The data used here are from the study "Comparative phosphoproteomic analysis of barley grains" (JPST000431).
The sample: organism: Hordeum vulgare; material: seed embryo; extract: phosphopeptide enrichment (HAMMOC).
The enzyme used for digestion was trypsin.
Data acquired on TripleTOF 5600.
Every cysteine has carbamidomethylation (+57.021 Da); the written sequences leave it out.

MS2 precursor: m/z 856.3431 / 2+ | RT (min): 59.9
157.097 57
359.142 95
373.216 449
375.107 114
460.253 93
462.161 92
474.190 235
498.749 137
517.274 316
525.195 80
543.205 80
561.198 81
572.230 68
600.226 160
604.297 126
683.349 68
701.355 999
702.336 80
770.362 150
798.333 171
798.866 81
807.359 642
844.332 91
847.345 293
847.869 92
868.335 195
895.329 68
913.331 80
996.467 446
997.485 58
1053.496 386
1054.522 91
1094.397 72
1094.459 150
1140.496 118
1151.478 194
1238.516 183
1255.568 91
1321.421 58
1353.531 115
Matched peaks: 373.216 y3+, 460.253 y4+, 517.274 y5+, 604.297 y6+, 701.355 y7+, 1094.459 y10+, 1151.478 y11+, 1238.516 y12+, 1353.531 y13+, 157.097 b2+, 474.190 b5+, 844.332 b9+, 683.349 y7-H2O+, 996.467 y10-H3PO4+, 498.749 y10-H3PO4++, 1053.496 y11-H3PO4+, 1255.568 y13-H3PO4+, 543.205 b6-H2O+, 600.226 b7-H2O+, 807.359 prec-H3PO4++, 847.345 prec-H2O++
Match: VGSDDSGPES(+79.97)PSGSPTR
Match probability: 99%
Could also be: nothing close
Chemical formula: C64H103N20O33P
Calculated monoisotopic mass: 1710.6734 Da
Matched intensity: 74%
Bonds covered: 11 of 16
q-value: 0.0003
Neutral mass: 1710.672 Da
Order not shown by the fragments: V1-G2, S3-D4, P8-E9, P15-R17